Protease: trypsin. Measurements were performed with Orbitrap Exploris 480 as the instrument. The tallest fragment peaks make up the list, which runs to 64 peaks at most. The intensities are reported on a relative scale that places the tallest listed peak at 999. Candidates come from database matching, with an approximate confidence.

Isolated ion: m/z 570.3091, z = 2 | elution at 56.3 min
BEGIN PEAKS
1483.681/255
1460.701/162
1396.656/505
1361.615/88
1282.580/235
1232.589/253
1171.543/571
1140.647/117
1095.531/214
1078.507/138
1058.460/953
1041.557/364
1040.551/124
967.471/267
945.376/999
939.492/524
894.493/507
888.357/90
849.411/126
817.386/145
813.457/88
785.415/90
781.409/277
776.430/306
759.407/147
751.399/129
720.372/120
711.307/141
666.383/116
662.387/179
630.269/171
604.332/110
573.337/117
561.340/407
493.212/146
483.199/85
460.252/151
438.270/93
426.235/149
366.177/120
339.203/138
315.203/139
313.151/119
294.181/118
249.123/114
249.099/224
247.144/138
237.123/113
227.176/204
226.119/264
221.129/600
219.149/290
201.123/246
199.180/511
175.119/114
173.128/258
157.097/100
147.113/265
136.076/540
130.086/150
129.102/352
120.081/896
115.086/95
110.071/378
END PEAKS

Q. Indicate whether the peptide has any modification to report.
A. None to report.

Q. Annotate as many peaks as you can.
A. 147.113 [y1+ +K], 294.181 [y2+ +F], 561.340 [y5+ +PGL], 662.387 [y6+ +T], 776.430 [y7+ +N], 939.492 [y8+ +Y], 201.123 [b2+ +VT], 129.102 [y1-H2O+], 130.086 [y1-NH3+], 759.407 [y7-NH3+], 173.128 [a2+], 313.151 [internal-NTP], 120.081 [imm F], 136.076 [imm Y]

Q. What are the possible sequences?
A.
1. VTYNTPGLFK [0.99]

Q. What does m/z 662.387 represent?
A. m/z 662.387 is identified as y6+, representing the last 6 residues (TPGLFK), charge 1+.